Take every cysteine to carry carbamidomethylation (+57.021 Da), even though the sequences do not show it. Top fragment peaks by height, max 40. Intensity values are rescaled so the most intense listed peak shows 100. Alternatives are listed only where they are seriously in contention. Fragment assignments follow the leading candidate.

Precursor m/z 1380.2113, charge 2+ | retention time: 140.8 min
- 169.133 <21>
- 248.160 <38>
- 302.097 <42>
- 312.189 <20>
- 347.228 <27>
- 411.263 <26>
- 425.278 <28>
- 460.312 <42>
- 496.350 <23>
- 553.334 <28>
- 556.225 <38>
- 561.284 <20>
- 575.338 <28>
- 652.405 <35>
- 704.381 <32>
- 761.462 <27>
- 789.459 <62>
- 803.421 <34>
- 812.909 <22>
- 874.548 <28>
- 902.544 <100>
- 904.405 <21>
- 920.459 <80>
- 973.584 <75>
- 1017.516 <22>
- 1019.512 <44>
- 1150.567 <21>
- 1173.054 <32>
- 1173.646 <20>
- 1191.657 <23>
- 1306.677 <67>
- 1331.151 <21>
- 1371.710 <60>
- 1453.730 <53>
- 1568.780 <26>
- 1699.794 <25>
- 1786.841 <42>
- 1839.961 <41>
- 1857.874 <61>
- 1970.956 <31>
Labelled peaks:
y2	248.160
y3	347.228
y4	460.312
y5	575.338
y6	704.381
y8	920.459
y9	1019.512
y14	1568.780
y15	1699.794
y16	1786.841
y17	1857.874
y18	1970.956
b4	411.263
b6	652.405
b7	789.459
b8	902.544
b9	973.584
b11	1191.657
b12	1306.677
b13	1453.730
b17	1839.961
b21^2	1150.567
b11-H2O	1173.646
b15-NH3^2	812.909
a2	169.133
a7	761.462
a8	874.548
prec-NH3^2	1371.710
internal-PTL	312.189
internal-PTLL	425.278
internal-PTLLQ	553.334
Possible sequences:
1) VPTLLQHLASMDFSTVVSEEDLVTK (confidence 99%)
Modifications: none
Bonds covered: 16 of 24
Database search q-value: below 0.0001
Protein match: Retinol-binding protein 3 (RBP3, P10745)
Position in protein: 347-371
Taxon: Homo sapiens
Precursor neutral mass: 2758.408 Da

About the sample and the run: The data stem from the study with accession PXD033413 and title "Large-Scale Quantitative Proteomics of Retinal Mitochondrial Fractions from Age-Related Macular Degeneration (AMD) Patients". The biological material was derived from Homo sapiens. The sample: material: retinal pigment epithelium, organelle-enriched fraction; clinical group: early AMD (Minnesota Grading System stage 2). Protein digestion was performed with trypsin. These spectra were measured on Orbitrap Fusion Lumos.